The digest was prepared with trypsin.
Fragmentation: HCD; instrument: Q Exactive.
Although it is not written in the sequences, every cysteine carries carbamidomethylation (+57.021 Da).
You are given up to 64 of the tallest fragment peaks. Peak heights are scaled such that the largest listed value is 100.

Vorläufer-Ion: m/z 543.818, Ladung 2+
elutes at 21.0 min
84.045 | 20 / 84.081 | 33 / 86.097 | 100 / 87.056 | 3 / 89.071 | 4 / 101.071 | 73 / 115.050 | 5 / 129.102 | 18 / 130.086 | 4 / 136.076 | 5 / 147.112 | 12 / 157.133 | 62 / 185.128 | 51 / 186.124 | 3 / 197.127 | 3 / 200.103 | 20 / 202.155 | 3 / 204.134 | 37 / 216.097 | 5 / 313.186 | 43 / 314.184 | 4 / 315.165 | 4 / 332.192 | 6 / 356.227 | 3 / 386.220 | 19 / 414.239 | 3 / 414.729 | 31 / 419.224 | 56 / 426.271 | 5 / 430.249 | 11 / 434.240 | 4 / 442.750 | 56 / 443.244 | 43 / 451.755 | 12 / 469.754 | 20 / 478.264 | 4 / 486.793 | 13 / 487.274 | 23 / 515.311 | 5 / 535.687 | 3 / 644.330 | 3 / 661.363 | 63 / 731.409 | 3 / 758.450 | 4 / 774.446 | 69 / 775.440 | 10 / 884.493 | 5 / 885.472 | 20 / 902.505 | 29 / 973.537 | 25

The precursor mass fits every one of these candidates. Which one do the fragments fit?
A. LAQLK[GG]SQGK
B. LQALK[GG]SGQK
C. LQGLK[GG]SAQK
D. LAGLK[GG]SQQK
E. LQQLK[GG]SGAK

Selected: A, LAQLK[GG]SQGK. The matched b and y ions number 13 for A, 9 for B, 3 for C, 6 for D and 3 for E.

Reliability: confident
Annotation: 84.045 Q-NH3 immonium; 84.081 K-NH3 immonium; 86.097 L/I immonium; 101.071 Q immonium; 129.102 y1-H2O; 130.086 y1-NH3; 147.112 y1; 157.133 a2; 185.128 b2; 186.124 y2-H2O; 200.103 int. AQ; 204.134 y2; 216.097 int. SQ; 313.186 b3; 314.184 y3-H2O; 315.165 y3-NH3; 332.192 y3; 356.227 int. LK[GG]; 419.224 y4; 426.271 b4; 442.750 y7-H2O++; 443.244 y7-NH3++; 451.755 y7++; 478.264 y8-H2O++; 487.274 y8++; 644.330 y5-NH3; 661.363 y5; 774.446 y6; 884.493 y7-H2O; 885.472 y7-NH3; 902.505 y7; 973.537 y8